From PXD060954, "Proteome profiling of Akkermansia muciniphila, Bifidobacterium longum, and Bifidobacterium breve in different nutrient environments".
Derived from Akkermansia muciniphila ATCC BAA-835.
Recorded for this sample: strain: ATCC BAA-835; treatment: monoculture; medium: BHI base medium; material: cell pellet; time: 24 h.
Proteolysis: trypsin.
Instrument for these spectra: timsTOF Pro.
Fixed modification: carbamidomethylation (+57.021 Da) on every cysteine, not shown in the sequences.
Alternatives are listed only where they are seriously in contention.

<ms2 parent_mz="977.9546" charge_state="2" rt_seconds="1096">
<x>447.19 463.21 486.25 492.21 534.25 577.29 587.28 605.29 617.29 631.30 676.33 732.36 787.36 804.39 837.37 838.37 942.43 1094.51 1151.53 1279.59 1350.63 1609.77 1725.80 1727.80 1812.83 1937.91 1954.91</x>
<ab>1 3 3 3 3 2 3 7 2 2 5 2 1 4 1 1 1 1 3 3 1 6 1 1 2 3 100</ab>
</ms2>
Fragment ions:
486.25  y4
492.21  b5
577.29  a6
587.28  b6-H2O
605.29  b6
617.29  y5
676.33  b7
732.36  y14^2
787.36  b8-NH3
804.39  b8
837.37  y7
838.37  y7 M+1
942.43  y18^2
1094.51  y10
1151.53  y11
1279.59  y12
1350.63  y13
1725.80  y16
1812.83  y17
1954.91  parent
Best match: AASDFLAQGGSLGYMHAMK (high)
Calculated mass: 1953.9077 Da | Matched intensity: 89% | Bonds covered: 11 of 18 | From protein: Carboxyl transferase (Amuc_0201, B2UM96) | Observed mass: 1953.895 Da